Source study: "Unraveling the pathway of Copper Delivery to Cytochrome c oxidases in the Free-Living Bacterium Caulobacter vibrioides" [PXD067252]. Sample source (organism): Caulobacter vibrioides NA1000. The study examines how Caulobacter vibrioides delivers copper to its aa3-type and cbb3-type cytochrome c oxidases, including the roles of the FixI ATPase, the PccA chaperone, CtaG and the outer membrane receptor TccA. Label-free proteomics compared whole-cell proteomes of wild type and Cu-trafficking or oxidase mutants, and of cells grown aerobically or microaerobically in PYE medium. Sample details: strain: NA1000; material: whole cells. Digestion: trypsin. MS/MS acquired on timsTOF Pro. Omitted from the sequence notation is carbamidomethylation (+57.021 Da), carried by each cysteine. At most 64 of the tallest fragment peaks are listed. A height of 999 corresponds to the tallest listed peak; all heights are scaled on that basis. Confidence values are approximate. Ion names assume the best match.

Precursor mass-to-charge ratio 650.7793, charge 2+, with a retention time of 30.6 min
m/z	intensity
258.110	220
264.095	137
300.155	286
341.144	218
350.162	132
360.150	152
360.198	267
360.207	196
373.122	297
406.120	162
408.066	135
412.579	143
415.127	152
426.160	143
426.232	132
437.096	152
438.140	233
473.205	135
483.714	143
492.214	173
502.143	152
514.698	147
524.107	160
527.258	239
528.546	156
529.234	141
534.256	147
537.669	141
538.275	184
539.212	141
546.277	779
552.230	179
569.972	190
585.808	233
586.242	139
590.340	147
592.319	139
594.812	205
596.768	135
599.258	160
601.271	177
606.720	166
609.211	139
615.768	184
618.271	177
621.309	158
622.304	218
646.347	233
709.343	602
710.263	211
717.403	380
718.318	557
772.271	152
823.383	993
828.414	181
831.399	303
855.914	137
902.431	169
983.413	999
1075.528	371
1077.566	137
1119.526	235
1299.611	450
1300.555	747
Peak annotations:
y(3): 360.198
y(4): 546.277
y(5): 709.343
y(6): 823.383
y(7): 983.413
y(7)(2+): 492.214
parent: 1300.555
int. MCN: 406.120
int. CNY: 438.140
Hits: {"VSMCNYWANR": "very high"}
Chemical formula: C55H81N17O16S2; Error: -3.7 ppm; Share of listed intensity explained: 32%; Species: Caulobacter vibrioides; Measured neutral mass: 1299.544 Da; Order not fixed by the main ion series: V1-M3, A8-R10